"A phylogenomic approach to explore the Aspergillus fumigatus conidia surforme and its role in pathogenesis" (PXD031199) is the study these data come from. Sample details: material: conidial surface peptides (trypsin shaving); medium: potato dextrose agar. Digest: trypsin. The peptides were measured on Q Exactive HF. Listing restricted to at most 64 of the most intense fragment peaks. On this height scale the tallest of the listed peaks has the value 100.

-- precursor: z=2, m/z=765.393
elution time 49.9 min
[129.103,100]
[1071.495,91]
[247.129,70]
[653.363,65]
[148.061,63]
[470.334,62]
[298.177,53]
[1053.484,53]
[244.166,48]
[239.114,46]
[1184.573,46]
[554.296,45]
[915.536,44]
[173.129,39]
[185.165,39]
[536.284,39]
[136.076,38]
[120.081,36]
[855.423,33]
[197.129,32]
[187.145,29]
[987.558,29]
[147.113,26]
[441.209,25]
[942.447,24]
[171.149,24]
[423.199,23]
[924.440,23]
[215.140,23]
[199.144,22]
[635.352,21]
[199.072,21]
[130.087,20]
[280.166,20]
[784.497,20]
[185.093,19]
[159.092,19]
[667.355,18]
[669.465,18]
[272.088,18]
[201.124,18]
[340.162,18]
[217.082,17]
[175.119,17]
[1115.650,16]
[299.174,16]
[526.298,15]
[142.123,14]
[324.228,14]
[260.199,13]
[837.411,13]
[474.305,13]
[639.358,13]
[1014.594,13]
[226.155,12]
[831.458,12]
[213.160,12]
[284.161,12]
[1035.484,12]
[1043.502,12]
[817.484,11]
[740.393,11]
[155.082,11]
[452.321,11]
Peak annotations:
148.061	y1
247.129	y2
239.114	b2
340.162	b3
441.209	b4
554.296	b5
653.363	b6
740.393	b7
855.423	b8
942.447	b9
1071.495	b10
1184.573	b11
423.199	b4-H2O
536.284	b5-H2O
635.352	b6-H2O
837.411	b8-H2O
924.440	b9-H2O
1053.484	b10-H2O
526.298	a5
1043.502	a10
Possible peptides:
  THTTIVSDSELVVE - 90%
Elemental formula: C65H108N16O26; Matched intensity: 41%; Cleavages seen: 12 of 13; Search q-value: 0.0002; Measured neutral mass: 1528.771 Da; Peptide ends: one end was not made by the enzyme